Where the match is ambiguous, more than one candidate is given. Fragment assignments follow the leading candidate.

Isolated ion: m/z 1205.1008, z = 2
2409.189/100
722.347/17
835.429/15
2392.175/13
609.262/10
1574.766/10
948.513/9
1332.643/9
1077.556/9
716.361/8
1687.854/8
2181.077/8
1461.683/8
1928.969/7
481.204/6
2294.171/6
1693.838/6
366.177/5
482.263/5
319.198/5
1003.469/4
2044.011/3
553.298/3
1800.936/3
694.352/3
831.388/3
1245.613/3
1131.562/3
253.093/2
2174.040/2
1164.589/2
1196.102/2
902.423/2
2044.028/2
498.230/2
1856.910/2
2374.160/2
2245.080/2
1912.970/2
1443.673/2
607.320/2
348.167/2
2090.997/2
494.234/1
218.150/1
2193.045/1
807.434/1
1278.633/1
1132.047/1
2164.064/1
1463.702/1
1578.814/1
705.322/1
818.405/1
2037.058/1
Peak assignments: y2 +AK (218.150) | y3 +T (319.198) | y4 +Y (482.263) | y5 +A (553.298) | y6 +Y (716.361) | y7 +D (831.388) | y8 +A (902.423) | y9 +T (1003.469) | y10 +K (1131.562) | y11 +N (1245.613) | y12 +S (1332.643) | y13 +E (1461.683) | y14 +L (1574.766) | y15 +L (1687.854) | y16 +L (1800.936) | y18 +DQ (2044.028) | y19 +H (2181.077) | y20 +L (2294.171) | b3 +DLH (366.177) | b4 +D (481.204) | b5 +Q (609.262) | b6 +L (722.347) | b7 +L (835.429) | b8 +L (948.513) | b9 +E (1077.556) | b10 +S (1164.589) | b11 +N (1278.633) | b14 +KTA (1578.814) | b15 +D (1693.838) | b16 +Y (1856.910) | b18 +AY (2090.997) | b20 2+ +TA (1132.047) | y13-H2O (1443.673) | y19-NH3 (2164.064) | b3-H2O (348.167) | b6-NH3 (705.322) | b7-NH3 (818.405) | b19-H2O (2174.040) | b20-H2O (2245.080) | a6 (694.352) | a7 (807.434) | parent-H2O 2+ (1196.102) | parent (2409.189) | internal HD (253.093) | internal LHDQ (494.234)
Best match: DLHDQLLLESNKTADYAYTAK (confident)
Formula: C106H165N27O37
Calculated monoisotopic mass: 2408.1860 Da
Error: +0.4 ppm
Explained intensity: 90%
Bond coverage: 20 of 20
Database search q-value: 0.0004
Neutral mass: 2408.187 Da

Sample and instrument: Species sampled: Nematostella vectensis. Proteins were cut into peptides with trypsin. Instrument of acquisition: Q Exactive. The peak lists were processed by MaxQuant, which moves fragments of known charge to their 1+ m/z.